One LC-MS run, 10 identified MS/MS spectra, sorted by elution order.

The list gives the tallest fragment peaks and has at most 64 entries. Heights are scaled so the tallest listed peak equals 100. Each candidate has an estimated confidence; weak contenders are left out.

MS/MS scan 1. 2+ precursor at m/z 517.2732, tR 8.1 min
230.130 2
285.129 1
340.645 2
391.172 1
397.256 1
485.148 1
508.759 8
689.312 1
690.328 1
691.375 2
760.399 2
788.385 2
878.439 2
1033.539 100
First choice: RGEGTSTVAR, probable, 90%
PTMs: none; Organism: Caulobacter vibrioides; Measured neutral mass: 1032.532 Da
Fragment annotation:
p: 1033.539
p-NH3^2: 508.759
b8: 788.385
a8: 760.399
y7: 691.375
b7: 689.312

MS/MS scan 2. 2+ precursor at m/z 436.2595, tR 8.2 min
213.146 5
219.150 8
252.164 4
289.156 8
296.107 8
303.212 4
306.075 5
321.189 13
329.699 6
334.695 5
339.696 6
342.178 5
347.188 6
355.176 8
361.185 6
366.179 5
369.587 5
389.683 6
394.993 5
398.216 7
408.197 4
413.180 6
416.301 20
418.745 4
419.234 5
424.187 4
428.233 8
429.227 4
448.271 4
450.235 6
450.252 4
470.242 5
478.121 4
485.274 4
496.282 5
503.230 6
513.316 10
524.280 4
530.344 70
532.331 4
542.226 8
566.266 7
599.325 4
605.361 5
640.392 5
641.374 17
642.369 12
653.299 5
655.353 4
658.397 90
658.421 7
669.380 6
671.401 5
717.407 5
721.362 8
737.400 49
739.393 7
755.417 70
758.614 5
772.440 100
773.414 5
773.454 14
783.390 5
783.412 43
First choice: VNQNLKR, secure, 99%
PTMs: none; Organism: Caulobacter vibrioides; Measured neutral mass: 870.504 Da
Fragment annotation:
y6: 772.440
y5: 658.397
y4: 530.344
y6-NH3: 755.417
y3: 416.301
y5-NH3: 641.374
y5-NH3^2: 321.189
y4-NH3: 513.316
y5^2: 329.699
b3: 342.178
y2: 303.212

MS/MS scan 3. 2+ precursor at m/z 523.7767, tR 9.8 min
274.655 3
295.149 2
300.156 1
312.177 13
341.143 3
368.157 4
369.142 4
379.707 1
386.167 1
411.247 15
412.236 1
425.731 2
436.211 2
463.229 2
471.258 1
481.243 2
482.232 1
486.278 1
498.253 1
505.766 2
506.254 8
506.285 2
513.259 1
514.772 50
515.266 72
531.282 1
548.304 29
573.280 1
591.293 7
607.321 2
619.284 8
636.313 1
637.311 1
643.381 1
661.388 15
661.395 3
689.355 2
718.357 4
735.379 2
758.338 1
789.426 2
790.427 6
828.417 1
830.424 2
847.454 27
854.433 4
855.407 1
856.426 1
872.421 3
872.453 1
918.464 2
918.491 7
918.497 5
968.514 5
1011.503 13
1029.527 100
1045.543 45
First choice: QAGELHVHR, secure, 99%
PTMs: none; Organism: Caulobacter vibrioides; Measured neutral mass: 1045.539 Da
Fragment annotation:
p-NH3^2: 515.266
p-H2O^2: 514.772
y4: 548.304
y7: 847.454
y3: 411.247
y5: 661.388
y2: 312.177
b6-NH3: 619.284
y8: 918.491
y6: 790.427
b7-NH3: 718.357
b4-H2O: 368.157
b8-H2O: 854.433
b4-NH3: 369.142
y4^2: 274.655
b5-H2O: 481.243
b7: 735.379
y2-NH3: 295.149
y7-NH3: 830.424
b6: 636.313
b8-NH3: 855.407
y4-NH3: 531.282
internal GEL: 300.156
b4: 386.167

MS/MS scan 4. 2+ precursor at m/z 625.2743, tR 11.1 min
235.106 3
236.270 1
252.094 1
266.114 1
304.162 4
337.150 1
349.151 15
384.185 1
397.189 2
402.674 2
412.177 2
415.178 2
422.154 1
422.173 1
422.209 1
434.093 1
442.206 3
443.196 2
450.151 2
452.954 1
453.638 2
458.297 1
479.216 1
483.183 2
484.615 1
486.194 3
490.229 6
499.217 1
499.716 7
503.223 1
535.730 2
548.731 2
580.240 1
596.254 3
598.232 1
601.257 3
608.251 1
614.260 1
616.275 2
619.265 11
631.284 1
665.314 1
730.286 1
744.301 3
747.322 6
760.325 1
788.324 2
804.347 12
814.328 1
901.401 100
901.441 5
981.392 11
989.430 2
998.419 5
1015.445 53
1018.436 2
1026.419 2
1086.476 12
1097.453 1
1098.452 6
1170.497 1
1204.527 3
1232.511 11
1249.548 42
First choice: YANPGQEGEER, secure, 99%
PTMs: none; Organism: Caulobacter vibrioides; Measured neutral mass: 1248.534 Da
Fragment annotation:
y8: 901.401
y9: 1015.445
p: 1249.548
b3: 349.151
y7: 804.347
y10: 1086.476
y5: 619.265
y9-NH3^2: 499.716
y6: 747.322
y4: 490.229
y9-NH3: 998.419
y2: 304.162
b5-NH3: 486.194
y5-H2O: 601.257
y8-H2O^2: 442.206
b2: 235.106
p-H2O^2: 616.275
y7^2: 402.674
b5: 503.223
y6-NH3: 730.286
y9-H2O^2: 499.217
b6-NH3: 614.260
b6: 631.284
b7: 760.325

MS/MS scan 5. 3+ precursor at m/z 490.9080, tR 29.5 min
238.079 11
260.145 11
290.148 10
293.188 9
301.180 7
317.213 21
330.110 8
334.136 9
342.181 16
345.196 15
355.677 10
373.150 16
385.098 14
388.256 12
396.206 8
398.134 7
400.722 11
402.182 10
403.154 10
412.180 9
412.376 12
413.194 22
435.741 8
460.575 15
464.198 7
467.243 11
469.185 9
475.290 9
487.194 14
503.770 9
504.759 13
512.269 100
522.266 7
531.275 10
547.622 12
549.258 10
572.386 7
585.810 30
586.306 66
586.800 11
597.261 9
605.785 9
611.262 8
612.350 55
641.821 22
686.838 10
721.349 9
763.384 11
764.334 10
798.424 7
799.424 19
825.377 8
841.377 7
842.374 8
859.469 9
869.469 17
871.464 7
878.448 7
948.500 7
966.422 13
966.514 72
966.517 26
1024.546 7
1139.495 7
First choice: GGGEFGPAWHSAGLK, secure, 99%
PTMs: none; Organism: Caulobacter vibrioides; Measured neutral mass: 1469.702 Da
Fragment annotation:
y10^2: 512.269
y6: 612.350
y11^2: 585.810
y9: 966.517
y12-NH3^2: 641.821
y3: 317.213
y8: 869.469
b6-H2O: 487.194
y4: 388.256
y5: 475.290
b13-H2O^2: 597.261
y7: 798.424
y9-H2O: 948.500
b9-H2O: 841.377

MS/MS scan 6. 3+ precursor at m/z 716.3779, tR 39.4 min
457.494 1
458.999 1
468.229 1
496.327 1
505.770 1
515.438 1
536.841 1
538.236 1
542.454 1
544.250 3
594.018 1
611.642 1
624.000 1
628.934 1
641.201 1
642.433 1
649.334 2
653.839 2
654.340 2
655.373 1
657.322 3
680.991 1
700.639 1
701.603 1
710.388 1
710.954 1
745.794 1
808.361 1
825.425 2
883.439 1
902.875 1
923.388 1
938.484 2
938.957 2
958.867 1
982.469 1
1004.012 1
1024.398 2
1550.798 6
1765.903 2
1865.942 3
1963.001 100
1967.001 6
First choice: AIPTDVMLPAHEEQGNLLAK, probable, 90%
PTMs: none; Organism: Caulobacter vibrioides; Measured neutral mass: 2146.112 Da
Fragment annotation:
y18: 1963.001
y14: 1550.798
y17: 1865.942
internal PTDVML: 657.322
y12^2 iso1: 654.340
y15^2: 825.425
y12^2: 653.839
b9: 938.484
y13^2: 710.388

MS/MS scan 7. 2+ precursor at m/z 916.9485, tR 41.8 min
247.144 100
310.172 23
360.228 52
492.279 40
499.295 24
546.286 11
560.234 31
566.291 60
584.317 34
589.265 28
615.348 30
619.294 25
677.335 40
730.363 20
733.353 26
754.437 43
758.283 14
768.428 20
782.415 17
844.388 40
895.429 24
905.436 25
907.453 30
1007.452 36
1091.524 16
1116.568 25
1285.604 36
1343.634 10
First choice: VFLMGEEVAQYQGAYK, probable, 90%
PTMs: none; Organism: Caulobacter vibrioides; Measured neutral mass: 1831.882 Da
Fragment annotation:
b2: 247.144
y5: 566.291
b3: 360.228
b6: 677.335
y11: 1285.604
b8: 905.436
y2: 310.172

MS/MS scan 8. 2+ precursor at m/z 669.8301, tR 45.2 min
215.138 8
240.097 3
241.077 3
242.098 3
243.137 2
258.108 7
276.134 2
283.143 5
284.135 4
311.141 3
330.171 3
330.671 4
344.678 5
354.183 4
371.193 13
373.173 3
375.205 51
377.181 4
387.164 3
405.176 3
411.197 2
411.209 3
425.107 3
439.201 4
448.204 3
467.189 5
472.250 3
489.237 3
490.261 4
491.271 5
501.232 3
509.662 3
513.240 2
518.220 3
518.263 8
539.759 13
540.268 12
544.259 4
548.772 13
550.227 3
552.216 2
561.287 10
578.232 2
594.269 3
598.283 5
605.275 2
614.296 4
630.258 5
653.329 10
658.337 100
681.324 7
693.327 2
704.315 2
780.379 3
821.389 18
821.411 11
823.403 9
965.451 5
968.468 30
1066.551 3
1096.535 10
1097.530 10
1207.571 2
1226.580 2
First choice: LEQFYPWPMK, secure, 99%
PTMs: none; Organism: Caulobacter vibrioides; Measured neutral mass: 1337.646 Da
Fragment annotation:
y5: 658.337
y3: 375.205
y7: 968.468
b3: 371.193
y8^2: 548.772
y6: 821.411
y8 iso1: 1097.530
y4: 561.287
a5: 653.329
y8: 1096.535
a2: 215.138
b4: 518.263
b5: 681.324
internal EQ: 258.108
internal FY-CO: 283.143
internal QFY: 439.201
y4-NH3: 544.259
internal FYPW: 594.269
internal EQF-H2O: 387.164
internal FY: 311.141
internal EQF: 405.176
internal EQ-H2O: 240.097
b4-NH3: 501.232
y6^2: 411.209
internal QF: 276.134
b2: 243.137
y9-H2O: 1207.571

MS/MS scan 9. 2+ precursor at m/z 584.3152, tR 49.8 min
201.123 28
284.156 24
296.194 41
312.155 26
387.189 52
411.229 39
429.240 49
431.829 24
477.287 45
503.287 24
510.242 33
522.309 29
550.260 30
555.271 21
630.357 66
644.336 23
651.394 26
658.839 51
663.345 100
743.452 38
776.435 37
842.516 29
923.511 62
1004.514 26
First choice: LMFLLYPDR, secure, 99%
PTMs: none; Organism: Caulobacter vibrioides; Measured neutral mass: 1166.616 Da
Fragment annotation:
y5: 663.345
y7: 923.511
y6: 776.435
y4: 550.260

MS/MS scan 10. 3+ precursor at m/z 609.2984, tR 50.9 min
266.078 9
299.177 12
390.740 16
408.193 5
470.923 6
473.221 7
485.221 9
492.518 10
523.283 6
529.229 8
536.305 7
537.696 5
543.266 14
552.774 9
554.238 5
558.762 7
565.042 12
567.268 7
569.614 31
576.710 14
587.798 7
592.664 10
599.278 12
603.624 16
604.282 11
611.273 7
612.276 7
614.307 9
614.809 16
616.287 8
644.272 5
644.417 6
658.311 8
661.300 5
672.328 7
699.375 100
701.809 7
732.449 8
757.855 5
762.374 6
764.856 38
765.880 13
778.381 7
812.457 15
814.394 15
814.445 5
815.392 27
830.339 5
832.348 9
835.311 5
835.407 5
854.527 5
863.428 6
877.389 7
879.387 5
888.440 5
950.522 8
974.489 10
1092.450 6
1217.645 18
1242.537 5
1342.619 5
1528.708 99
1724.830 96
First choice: TPVWDYDHLYEFLK, secure, 99%
PTMs: none; Organism: Caulobacter vibrioides; Measured neutral mass: 1824.873 Da
Fragment annotation:
y5: 699.375
y11: 1528.708
y13: 1724.830
y11^2: 764.856
p-NH3^3: 603.624
y12^2: 814.394
y6: 812.457
y12^3: 543.266
b5: 599.278
y9^2: 614.307
y4: 536.305
b7: 877.389
y10: 1342.619
internal PVWDY: 661.300

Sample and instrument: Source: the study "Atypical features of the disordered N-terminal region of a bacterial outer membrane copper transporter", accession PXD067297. This sample is of Caulobacter vibrioides NA1000 origin. Sample details: strain: NA1000; medium: PYE. Proteins were cut into peptides with trypsin. MS instrument: timsTOF Pro.